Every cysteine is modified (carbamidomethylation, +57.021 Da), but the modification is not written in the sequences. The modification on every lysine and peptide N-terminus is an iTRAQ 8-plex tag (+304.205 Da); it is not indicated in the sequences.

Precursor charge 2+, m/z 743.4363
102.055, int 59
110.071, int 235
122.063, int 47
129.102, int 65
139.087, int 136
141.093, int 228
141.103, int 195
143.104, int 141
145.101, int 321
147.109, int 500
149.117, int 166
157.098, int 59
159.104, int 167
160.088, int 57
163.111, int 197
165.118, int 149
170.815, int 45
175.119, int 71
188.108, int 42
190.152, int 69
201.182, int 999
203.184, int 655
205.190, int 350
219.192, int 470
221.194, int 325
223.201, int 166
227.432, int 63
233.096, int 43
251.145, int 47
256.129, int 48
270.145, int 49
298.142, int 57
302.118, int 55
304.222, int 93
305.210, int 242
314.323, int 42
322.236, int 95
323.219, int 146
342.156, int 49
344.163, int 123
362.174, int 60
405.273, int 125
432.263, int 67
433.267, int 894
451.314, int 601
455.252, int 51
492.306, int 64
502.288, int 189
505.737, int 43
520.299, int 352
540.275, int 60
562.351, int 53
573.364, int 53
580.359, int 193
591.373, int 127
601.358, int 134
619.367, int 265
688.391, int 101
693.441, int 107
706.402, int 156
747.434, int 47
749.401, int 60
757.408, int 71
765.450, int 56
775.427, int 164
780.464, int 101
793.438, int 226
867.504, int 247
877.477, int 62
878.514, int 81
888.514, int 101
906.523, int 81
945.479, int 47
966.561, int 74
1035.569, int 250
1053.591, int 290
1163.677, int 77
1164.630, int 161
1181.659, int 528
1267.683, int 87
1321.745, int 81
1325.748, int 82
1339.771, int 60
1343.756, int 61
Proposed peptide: QSVSSLEK (very high, 99%)
Calculated mass: 1484.8660 Da
Precursor error: -5.3 ppm
Matched intensity: 38%
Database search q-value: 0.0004
Order taken from the database: none
Assignments: y1 = 451.314 | y2 = 580.359 | y3 = 693.441 | y4 = 780.464 | y5 = 867.504 | y6 = 966.561 | y7 = 1053.591 | b1 = 433.267 | b2 = 520.299 | b3 = 619.367 | b4 = 706.402 | b5 = 793.438 | b6 = 906.523 | b7 = 1035.569 | y2-H2O = 562.351 | b2-H2O = 502.288 | b3-H2O = 601.358 | b4-H2O = 688.391 | b5-H2O = 775.427 | b6-H2O = 888.514 | a1 = 405.273 | a2 = 492.306 | a3 = 591.373 | a6 = 878.514 | Imm-E = 102.055 | whole tag = 305.210

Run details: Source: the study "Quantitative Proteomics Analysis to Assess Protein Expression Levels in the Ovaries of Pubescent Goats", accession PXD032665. Source species: Capra hircus. Conditions of this sample: strain: Anhui white goat; material: ovary; itraq mix: prepubertal and pubertal ovaries. enzyme=trypsin. The spectra were recorded on Q Exactive HF.